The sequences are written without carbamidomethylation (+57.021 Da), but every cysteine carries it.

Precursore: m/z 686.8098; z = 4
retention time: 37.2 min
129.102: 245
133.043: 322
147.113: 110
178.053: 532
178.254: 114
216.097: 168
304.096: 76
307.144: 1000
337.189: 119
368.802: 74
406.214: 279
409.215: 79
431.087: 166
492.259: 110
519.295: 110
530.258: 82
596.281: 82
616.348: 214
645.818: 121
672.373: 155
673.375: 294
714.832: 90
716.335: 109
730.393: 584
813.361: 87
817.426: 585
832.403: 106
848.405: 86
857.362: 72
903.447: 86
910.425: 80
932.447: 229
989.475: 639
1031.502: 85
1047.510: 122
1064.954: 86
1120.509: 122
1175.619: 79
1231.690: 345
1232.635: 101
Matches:
#1 IKDAMICAGASGVSSCM[Oxidation]GDSGGPLVCK | 55%
#2 IKDAM[Oxidation]ICAGASGVSSCMGDSGGPLVCK | 40%
Positional isomers that this scan does not fully resolve.
Marked peaks under the best match:
mz,ion
129.102,y1-H2O
133.043,C(cam) immonium
147.113,y1
216.097,internal GAS
307.144,y2
337.189,y6++
406.214,y3
409.215,y8++
519.295,y4
616.348,y5
672.373,b6
673.375,y6
716.335,b15-NH3++
730.393,y7
817.426,y8
832.403,b7
857.362,y17++
903.447,b8
932.447,y9
989.475,y10
1031.502,b10
1064.954,b22++

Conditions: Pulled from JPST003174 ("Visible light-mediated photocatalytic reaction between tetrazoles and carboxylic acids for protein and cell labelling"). Enzyme used for proteolysis: trypsin. Precursor fragmentation: HCD.